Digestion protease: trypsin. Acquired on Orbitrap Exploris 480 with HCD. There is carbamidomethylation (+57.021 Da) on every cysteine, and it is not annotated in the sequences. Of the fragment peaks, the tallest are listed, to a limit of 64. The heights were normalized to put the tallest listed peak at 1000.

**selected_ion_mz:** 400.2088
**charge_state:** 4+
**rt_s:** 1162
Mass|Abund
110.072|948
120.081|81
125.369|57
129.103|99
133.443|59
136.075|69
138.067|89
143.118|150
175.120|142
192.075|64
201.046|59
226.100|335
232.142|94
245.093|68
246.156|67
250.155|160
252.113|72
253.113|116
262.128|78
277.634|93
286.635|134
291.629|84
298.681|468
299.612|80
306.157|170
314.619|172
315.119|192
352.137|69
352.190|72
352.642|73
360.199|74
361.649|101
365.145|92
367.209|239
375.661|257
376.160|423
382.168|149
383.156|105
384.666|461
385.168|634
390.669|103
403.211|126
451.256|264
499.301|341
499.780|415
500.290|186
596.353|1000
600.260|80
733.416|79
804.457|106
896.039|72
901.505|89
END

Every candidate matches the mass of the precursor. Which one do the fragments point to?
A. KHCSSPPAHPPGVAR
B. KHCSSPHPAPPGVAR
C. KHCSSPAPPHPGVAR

Pick A, KHCSSPPAHPPGVAR.

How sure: very high
Labelled peaks:
ion	m/z
Imm-H	110.072
y1	175.120
y2	246.156
y5++	250.155
b5-H2O++	291.629
y6++	298.681
internal PAH	306.157
y7++	367.209
internal PPAH	403.211
y9++	451.256
y5	499.301
y10++	499.780
y6	596.353
b5	600.260
y7	733.416
y8	804.457
y9	901.505